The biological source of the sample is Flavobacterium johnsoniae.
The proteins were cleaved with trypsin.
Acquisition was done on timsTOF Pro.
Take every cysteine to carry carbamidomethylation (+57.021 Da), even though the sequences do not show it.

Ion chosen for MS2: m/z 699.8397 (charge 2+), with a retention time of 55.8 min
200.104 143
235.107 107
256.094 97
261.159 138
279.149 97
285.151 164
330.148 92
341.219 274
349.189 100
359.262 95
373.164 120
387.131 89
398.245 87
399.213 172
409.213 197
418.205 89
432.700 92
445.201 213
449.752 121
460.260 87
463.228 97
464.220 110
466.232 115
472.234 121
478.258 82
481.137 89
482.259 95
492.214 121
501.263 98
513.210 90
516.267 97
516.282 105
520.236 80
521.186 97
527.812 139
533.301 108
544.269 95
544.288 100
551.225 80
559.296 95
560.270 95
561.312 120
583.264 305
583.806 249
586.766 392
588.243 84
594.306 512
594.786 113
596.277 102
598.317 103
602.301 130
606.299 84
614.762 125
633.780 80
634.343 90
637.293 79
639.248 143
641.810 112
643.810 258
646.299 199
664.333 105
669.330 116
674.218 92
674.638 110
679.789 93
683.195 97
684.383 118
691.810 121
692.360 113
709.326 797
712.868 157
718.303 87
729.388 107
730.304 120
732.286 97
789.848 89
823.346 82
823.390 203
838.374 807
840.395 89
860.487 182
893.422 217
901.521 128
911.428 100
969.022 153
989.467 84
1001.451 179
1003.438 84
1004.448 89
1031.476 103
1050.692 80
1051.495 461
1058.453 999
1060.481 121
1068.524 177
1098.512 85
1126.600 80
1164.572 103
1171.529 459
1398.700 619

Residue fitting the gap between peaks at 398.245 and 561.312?
The residue mass of tyrosine (Y) is 163.063, which matches the gap of 163.067.

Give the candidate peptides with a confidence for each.
- LNLGYEN[Deamidated]ANSFR, 95%

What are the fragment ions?
409.213 is y_3+, 594.306 is y_5+, 709.326 is y_6+, 838.374 is y_7+, 1001.451 is y_8+, 1058.453 is y_9+, 1171.529 is y_10+, 341.219 is b_3+, 398.245 is b_4+, 561.312 is b_5+, 492.214 is y_8-H2O++, 544.269 is b_5-NH3+

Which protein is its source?
TonB-dependent receptor (BKM63_19530, A0A1J7BN65), residues 276 to 287; the same sequence is also encoded elsewhere (other genes: 1).

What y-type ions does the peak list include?
y3, y5, y6, y7, y8, y9 and y10.